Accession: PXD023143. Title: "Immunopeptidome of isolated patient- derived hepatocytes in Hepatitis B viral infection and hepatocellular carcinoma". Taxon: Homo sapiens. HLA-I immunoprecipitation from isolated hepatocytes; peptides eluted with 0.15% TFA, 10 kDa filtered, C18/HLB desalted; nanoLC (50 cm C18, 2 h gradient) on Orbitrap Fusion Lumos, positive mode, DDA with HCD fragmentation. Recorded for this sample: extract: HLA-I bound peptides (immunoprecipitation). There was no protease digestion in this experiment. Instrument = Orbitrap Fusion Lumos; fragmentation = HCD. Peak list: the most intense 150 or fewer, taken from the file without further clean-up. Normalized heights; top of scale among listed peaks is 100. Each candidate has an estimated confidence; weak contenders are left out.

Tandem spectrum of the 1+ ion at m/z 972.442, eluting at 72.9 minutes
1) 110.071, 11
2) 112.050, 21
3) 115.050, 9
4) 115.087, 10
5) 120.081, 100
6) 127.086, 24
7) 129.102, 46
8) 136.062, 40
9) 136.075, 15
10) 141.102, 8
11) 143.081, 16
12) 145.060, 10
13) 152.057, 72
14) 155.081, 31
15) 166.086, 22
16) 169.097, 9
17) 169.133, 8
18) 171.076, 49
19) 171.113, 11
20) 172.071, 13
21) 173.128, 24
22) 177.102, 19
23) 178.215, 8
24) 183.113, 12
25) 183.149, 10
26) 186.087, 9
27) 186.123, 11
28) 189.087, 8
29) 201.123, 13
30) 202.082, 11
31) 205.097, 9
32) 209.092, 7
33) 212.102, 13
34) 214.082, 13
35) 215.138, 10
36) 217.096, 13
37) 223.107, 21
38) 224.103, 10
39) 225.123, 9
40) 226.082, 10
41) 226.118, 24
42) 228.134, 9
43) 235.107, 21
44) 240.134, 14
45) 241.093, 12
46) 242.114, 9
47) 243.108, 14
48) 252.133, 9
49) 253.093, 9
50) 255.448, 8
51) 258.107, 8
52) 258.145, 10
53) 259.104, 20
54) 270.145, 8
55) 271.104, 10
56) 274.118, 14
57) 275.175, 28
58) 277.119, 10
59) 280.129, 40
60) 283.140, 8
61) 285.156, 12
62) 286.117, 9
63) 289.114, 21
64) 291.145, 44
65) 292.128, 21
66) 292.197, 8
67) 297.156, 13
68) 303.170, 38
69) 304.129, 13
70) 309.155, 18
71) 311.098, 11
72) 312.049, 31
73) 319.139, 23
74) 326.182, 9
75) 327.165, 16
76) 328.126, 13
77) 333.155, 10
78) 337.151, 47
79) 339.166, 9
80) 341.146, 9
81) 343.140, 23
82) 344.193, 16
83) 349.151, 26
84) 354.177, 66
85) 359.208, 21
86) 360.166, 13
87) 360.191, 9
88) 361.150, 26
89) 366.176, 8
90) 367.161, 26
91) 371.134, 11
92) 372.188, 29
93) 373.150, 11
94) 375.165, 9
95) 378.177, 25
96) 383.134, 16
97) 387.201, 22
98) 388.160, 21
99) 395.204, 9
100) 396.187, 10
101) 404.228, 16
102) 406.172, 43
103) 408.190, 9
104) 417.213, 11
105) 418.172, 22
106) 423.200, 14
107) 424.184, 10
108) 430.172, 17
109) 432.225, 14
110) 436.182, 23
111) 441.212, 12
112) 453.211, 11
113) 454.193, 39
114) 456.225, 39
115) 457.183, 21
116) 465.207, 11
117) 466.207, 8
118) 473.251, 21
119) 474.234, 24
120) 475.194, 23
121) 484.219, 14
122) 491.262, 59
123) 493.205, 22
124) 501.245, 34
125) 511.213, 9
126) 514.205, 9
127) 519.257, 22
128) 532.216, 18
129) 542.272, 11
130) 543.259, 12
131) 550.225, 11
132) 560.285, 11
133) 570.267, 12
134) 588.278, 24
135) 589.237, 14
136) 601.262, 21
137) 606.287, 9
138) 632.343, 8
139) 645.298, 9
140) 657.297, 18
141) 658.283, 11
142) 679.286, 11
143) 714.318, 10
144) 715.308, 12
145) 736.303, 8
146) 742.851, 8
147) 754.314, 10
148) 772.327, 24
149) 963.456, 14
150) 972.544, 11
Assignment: SLGGGFSSGGF (prob. 0.99)
Molecular formula: C43H61N11O15
Bonds covered: 9 of 10
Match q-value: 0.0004
Measured neutral mass: 971.435 Da
Stretches of unproven order: S1-L2
Annotation:
- 166.086: y1
- 223.107: y2
- 280.129: y3
- 367.161: y4
- 454.193: y5
- 601.262: y6
- 658.283: y7
- 715.308: y8
- 772.327: y9
- 201.123: b2
- 258.145: b3
- 372.188: b5
- 519.257: b6
- 606.287: b7
- 205.097: y2-18
- 349.151: y4-18
- 436.182: y5-18
- 754.314: y9-18
- 354.177: b5-18
- 501.245: b6-18
- 588.278: b7-18
- 173.128: a2
- 344.193: a5
- 491.262: a6
- 172.071: internal GGG
- 202.082: internal SGG
- 228.134: internal LGG
- 274.118: internal GFS-18
- 285.156: internal LGGG
- 289.114: internal SSGG
- 292.128: internal GFS
- 319.139: internal GGGF
- 120.081: immonium F